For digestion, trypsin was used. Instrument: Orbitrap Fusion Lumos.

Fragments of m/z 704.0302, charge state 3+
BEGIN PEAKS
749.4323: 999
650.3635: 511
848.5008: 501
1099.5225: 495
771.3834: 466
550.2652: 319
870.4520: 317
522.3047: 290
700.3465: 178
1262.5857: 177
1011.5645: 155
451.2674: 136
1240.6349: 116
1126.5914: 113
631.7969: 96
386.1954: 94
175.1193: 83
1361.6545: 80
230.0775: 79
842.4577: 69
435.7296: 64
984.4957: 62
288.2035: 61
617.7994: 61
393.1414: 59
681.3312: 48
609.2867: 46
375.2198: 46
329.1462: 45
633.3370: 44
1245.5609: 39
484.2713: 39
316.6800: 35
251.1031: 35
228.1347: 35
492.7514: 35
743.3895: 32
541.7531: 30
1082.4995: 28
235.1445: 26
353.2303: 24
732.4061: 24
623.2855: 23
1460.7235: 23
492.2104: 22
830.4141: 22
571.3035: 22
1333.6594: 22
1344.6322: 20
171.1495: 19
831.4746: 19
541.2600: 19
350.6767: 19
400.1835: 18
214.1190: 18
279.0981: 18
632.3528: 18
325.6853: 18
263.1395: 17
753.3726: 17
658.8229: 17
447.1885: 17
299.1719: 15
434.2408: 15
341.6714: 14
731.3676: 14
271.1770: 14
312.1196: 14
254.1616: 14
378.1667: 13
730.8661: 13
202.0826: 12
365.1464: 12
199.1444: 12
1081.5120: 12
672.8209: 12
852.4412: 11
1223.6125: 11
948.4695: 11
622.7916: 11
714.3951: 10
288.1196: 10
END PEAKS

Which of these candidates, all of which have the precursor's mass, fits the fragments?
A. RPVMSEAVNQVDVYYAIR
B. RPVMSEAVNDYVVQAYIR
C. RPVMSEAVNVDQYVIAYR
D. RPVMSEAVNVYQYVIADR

The answer is B.

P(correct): 99%
Peak labels: 175.12 = y1+; 288.20 = y2+; 451.27 = y3+; 522.30 = y4+; 650.36 = y5+; 325.69 = y5++; 749.43 = y6+; 375.22 = y6++; 848.50 = y7+; 1011.56 = y8+; 1126.59 = y9+; 1240.63 = y10+; 254.16 = b2+; 353.23 = b3+; 484.27 = b4+; 571.30 = b5+; 700.35 = b6+; 350.68 = b6++; 771.38 = b7+; 386.20 = b7++; 870.45 = b8+; 435.73 = b8++; 984.50 = b9+; 492.75 = b9++; 1099.52 = b10+; 550.27 = b10++; 1262.59 = b11+; 631.80 = b11++; 1361.65 = b12+; 681.33 = b12++; 1460.72 = b13+; 730.87 = b13++; 830.41 = b15++; 271.18 = y2-NH3+; 434.24 = y3-NH3+; 633.34 = y5-NH3+; 732.41 = y6-NH3+; 831.47 = y7-NH3+; 1223.61 = y10-NH3+; 341.67 = b6-H2O++; 753.37 = b7-H2O+; 852.44 = b8-H2O+; 1081.51 = b10-H2O+; 1082.50 = b10-NH3+; 541.26 = b10-H2O++; 541.75 = b10-NH3++; 1245.56 = b11-NH3+; 622.79 = b11-H2O++; 623.29 = b11-NH3++; 1344.63 = b12-NH3+; 672.82 = b12-NH3++; 743.39 = a7+; 842.46 = a8+; 1333.66 = a12+; 171.15 = int(VV-CO); 199.14 = int(VV); 202.08 = int(ND-CO); 214.12 = int(VN); 228.13 = int(VQ); 230.08 = int(ND); 235.14 = int(YV-CO); 251.10 = int(DY-CO); 263.14 = int(YV); 279.10 = int(DY); 288.12 = int(SEA); 299.17 = int(VQA); 329.15 = int(VND); 378.17 = int(DYV); 393.14 = int(NDY); 400.18 = int(AVND); 447.19 = int(VMSE); 492.21 = int(VNDY); 731.37 = b13++ isotope